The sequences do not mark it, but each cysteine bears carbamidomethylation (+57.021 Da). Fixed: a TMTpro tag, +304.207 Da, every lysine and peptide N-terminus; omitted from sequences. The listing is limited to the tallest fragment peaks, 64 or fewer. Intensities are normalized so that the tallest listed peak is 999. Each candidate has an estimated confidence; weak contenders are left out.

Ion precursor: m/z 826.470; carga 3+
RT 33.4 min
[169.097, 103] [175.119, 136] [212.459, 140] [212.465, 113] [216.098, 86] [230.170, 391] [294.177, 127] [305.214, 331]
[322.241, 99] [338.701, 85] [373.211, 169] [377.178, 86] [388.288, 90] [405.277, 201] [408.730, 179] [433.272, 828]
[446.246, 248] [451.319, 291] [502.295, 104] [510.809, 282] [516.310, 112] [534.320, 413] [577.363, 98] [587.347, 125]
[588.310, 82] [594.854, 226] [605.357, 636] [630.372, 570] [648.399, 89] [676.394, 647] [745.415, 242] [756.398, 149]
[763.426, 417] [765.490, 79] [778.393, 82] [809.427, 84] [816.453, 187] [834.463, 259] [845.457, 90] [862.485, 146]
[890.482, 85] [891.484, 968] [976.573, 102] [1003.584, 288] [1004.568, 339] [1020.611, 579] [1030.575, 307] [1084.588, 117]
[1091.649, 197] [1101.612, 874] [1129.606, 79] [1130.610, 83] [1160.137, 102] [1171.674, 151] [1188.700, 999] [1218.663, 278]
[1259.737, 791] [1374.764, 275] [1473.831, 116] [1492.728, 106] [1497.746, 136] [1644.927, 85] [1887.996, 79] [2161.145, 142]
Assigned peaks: y9 (1188.70), b7 (891.48), b1 (433.27), y10 (1259.74), b4 (676.39), b3 (605.36), y7 (1020.61), y10(2+) (630.37), b5 (763.43), b2 (534.32), b8 (1004.57), whole tag (305.21), y1 (451.32), y7-NH3 (1003.58), y7(2+) (510.81), b10 (1218.66), y11 (1374.76), b6 (834.46), b5-H2O (745.42), y9(2+) (594.85), a1 (405.28), y8 (1091.65), b6-H2O (816.45), y9-NH3 (1171.67), b3-H2O (587.35), y12 (1473.83), b2-H2O (516.31), y7-NH3(2+) (502.30), int. AP (169.10), a8 (976.57), a3 (577.36), a4 (648.40), int. SAG (216.10), y4 (765.49)
Match: QTAASAGLVDAPAPSAASRK
Assignment confidence: 99%
Other possibilities: none in contention
Modified residues: only the fixed ones; Formula: C94[13C]14H183N27[15N]4O34; Calculated monoisotopic mass: 2476.3895 Da; Share of listed intensity explained: 71%; Cleavages seen: 15 of 19; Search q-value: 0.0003; Organism: Rattus norvegicus; Observed mass: 2476.388 Da; Order not shown by the fragments: P14-A16, A17-R19

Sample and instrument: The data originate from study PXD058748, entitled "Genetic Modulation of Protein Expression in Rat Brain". Biological source: Rattus norvegicus. Experimental condition: material: whole brain. The proteins had been digested by trypsin. Tandem mass spectra were obtained on Orbitrap Fusion by means of HCD fragmentation.